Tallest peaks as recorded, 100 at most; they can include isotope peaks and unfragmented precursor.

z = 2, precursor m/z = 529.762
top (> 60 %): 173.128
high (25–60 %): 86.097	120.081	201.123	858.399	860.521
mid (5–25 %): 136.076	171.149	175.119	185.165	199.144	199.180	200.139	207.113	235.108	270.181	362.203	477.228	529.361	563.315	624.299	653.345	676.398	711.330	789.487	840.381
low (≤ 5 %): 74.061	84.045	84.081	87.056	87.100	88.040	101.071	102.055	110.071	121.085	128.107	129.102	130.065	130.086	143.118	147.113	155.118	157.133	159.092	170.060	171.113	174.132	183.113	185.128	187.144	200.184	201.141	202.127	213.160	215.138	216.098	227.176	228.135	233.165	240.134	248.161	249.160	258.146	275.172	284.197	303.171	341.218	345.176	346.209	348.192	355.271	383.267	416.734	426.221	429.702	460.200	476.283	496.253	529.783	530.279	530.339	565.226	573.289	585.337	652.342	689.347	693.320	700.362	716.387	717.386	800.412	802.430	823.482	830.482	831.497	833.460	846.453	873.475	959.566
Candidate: SIFSFDNTK
How sure: 99%
Modifications: none; Formula: C48H71N11O16; Cleavages seen: 7 of 8; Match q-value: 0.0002; Order taken from the database: S1-I2
Assignments: 173.128 a2, 86.097 immonium L/I, 858.399 y7, 120.081 immonium F, 201.123 b2, 711.330 y6, 624.299 y5, 362.203 y3, 207.113 internal FS-CO, 477.228 y4, 840.381 y7-H2O, 235.108 internal FS, 147.113 y1, 174.132 a2 isotope, 129.102 y1-H2O, 87.100 immonium L/I isotope, 84.081 immonium K-NH3, 87.056 immonium N, 248.161 y2, 88.040 immonium D, 429.702 y7++, 183.113 b2-H2O, 121.085 immonium F isotope, 130.086 y1-NH3, 216.098 internal NT, 348.192 b3, 345.176 y3-NH3, 202.127 b2 isotope, 693.320 y6-H2O, 460.200 y4-NH3, 74.061 immonium T

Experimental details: The sample was sourced from Arabidopsis thaliana. Recorded for this sample: strain: Col-0; material: root; treatment: biotin 150 µM, 1 h; extract: streptavidin pull-down of biotinylated proteins. Protease used: trypsin. Measured on Q Exactive HF. The peak lists were processed by MaxQuant, which moves fragments of known charge to their 1+ m/z.